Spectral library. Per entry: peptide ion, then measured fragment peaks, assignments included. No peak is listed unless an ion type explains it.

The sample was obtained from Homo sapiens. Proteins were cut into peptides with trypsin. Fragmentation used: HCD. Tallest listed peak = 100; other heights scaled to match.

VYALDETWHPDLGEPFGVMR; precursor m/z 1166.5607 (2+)
- 110.072,7 immonium H
- 120.081,6 immonium F
- 129.103,13 internal-GV-28
- 136.076,13 immonium Y
- 157.097,3 internal-GV
- 159.092,4 immonium W
- 175.119,28 y1
- 227.103,5 internal-EP
- 263.139,14 b2
- 334.175,7 b3
- 677.833,5 y12(2+)
- 706.372,28 y6
- 774.367,4 b7-18
- 792.371,5 b7
- 885.915,5 y15(2+)
- 892.430,6 y8
- 999.975,4 y17(2+)
- 1005.520,23 y9
- 1087.515,15 a9
- 1097.504,4 b9-18
- 1115.518,22 b9
- 1120.538,5 y10
- 1217.600,100 y11
- 1354.662,29 y12
- 1540.725,5 y13
- 1626.735,4 b14
Reliability: 99%

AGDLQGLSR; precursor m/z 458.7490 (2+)
- 129.067,12 b2
- 175.120,9 y1
- 201.125,13 internal-LS
- 229.120,3 internal-DL
- 242.151,5 internal-LQ
- 244.094,59 b3
- 245.125,3 y2-17
- 258.146,2 internal-GLS
- 262.153,15 y2
- 280.664,2 y5(2+)
- 286.144,2 internal-GDL
- 329.185,16 a4
- 357.180,5 b4
- 375.240,4 y3
- 432.259,100 y4
- 467.232,3 b5-18
- 542.308,5 y5-18
- 543.288,23 y5-17
- 560.318,81 y5
- 673.404,23 y6
- 788.431,14 y7
- 845.456,15 y8
Reliability: 99%

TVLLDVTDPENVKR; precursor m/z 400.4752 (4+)
- 173.129,28 a2
- 175.120,11 y1
- 183.114,1 b2-18
- 185.093,3 internal-DP-28
- 187.108,6 internal-DV-28
- 189.088,5 internal-TD-28
- 199.072,1 internal-TD-18
- 199.109,7 internal-PE-28
- 199.181,9 internal-LL-28
- 201.124,20 b2
- 213.088,1 internal-DP
- 215.103,3 internal-DV
- 217.082,6 internal-TD
- 227.104,5 internal-PE
- 227.176,5 internal-LL
- 248.146,3 y6(3+)
- 296.198,2 b3-18
- 303.215,4 y2
- 314.211,9 b3
- 323.189,1 y5(2+)
- 341.146,3 internal-PEN
- 342.204,15 internal-LLD
- 362.709,3 y6-18(2+)
- 363.204,3 y6-17(2+)
- 371.715,100 y6(2+)
- 402.282,4 y3
- 420.224,1 y7-18(2+)
- 420.719,1 y7-17(2+)
- 427.294,3 b4
- 429.230,12 y7(2+)
- 440.216,1 internal-PENV
- 441.271,2 internal-VLLD
- 470.751,2 y8-18(2+)
- 479.753,8 y8(2+)
- 499.299,3 y4-17
- 516.328,20 y4
- 524.310,3 b5-18
- 529.289,1 y9(2+)
- 542.319,6 b5
- 577.795,3 y10-18(2+)
- 634.338,1 y11-18(2+)
- 645.370,19 y5
Reliability: 99%

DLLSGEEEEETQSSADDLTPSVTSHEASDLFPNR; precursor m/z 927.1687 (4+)
- 110.072,5 immonium H
- 120.081,6 immonium F
- 175.119,10 y1
- 187.071,4 internal-GE
- 201.123,100 a2
- 212.103,4 internal-PN
- 229.118,63 b2
- 230.112,6 internal-TQ
- 241.082,11 internal-EE-18
- 259.092,17 internal-EE
- 274.103,4 internal-SGE
- 302.100,5 internal-ADD
- 342.201,19 b3
- 386.215,44 y3
- 429.235,6 b4
- 533.284,19 y4
- 615.299,6 b6
- 646.368,33 y5
- 828.899,78 y15(2+)
- 848.420,7 y7
- 879.427,19 y16(2+)
- 879.928,27 y16(2+)+i
- 919.461,11 y8
- 993.490,19 y18(2+)
- 1048.502,10 y9
- 1051.008,9 y19(2+)
- 1173.544,20 y22(2+)
- 1185.558,10 y10
- 1186.567,10 y10+i
- 1272.595,21 y11
- 1373.659,9 y12
Reliability: 99%

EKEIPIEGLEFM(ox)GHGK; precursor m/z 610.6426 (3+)
- 129.103,7 y1-18
- 204.136,3 y2
- 240.136,28 b2-18
- 340.189,4 internal-EIP
- 341.193,4 y3
- 369.177,6 b3-18
- 371.231,4 internal-KEI
- 387.188,5 b3
- 398.216,6 y4
- 402.179,4 y7-18(2+)
- 482.262,28 b4-18
- 496.237,7 y9(2+)
- 500.276,6 b4
- 560.761,5 y10(2+)
- 604.640,78 prec-18(3+)
- 604.973,100 prec-17(3+)
- 633.831,6 y12-64(2+)
- 665.830,94 y12(2+)
- 692.319,17 y6
- 722.367,7 y13(2+)
- 778.387,5 y14-17(2+)
- 786.900,24 y14(2+)
- 821.354,24 y7
- 896.480,7 b8
- 991.468,16 y9
- 1120.502,10 y10
Reliability: 99%